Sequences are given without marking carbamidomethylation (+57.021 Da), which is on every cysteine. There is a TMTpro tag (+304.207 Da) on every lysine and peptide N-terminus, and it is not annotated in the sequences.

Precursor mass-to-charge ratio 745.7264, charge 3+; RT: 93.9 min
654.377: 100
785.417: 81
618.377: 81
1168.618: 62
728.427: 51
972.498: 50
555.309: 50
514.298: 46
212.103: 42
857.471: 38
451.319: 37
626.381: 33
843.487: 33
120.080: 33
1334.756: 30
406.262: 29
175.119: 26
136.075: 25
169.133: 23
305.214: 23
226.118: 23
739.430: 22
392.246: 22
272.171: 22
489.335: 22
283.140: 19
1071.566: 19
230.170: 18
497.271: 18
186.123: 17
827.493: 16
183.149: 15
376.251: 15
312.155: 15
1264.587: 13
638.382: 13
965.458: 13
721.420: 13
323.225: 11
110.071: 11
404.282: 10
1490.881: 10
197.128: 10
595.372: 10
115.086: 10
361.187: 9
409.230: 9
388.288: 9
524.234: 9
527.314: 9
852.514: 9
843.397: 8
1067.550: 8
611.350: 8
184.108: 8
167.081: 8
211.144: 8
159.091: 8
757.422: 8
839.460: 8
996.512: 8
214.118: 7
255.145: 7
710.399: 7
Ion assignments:
b3	654.38
b4	785.42
y10	1168.62
y6	728.43
y8	972.50
b2	555.31
y4	514.30
PN internal	212.10
y7	857.47
a3	626.38
y1	175.12
imm Y	136.08
PV-CO internal	169.13
cleaved tag	305.21
b1	392.25
PNA internal	283.14
y9	1071.57
y4-NH3	497.27
IP-CO internal	183.15
PVD internal	312.16
PV internal	197.13
a2	527.31
b7	1067.55
PN-CO internal	184.11
IP internal	211.14
a4	757.42
y7-H2O	839.46
b6	996.51
Candidate: SYVMPNAPVDETIPLER
Match confidence: 0.99
Mods: only the fixed ones; Elemental formula: C93[13C]7H160N22[15N]2O31S; Calculated monoisotopic mass: 2234.1578 Da; Mass error: -0.2 ppm; Intensity explained: 57%; Bonds covered: 12 of 16; Species: Mus musculus; Measured neutral mass: 2234.157 Da; Order not shown by the fragments: P5-N6, T12-I13, P14-E16

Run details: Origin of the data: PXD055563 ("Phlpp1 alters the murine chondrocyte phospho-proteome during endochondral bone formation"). Taxon: Mus musculus. Conditions of this sample: material: chondrocytes; extract: total protein (unenriched); fraction: 09. Protease used: trypsin. Mass spectrometer used: Orbitrap Fusion Lumos.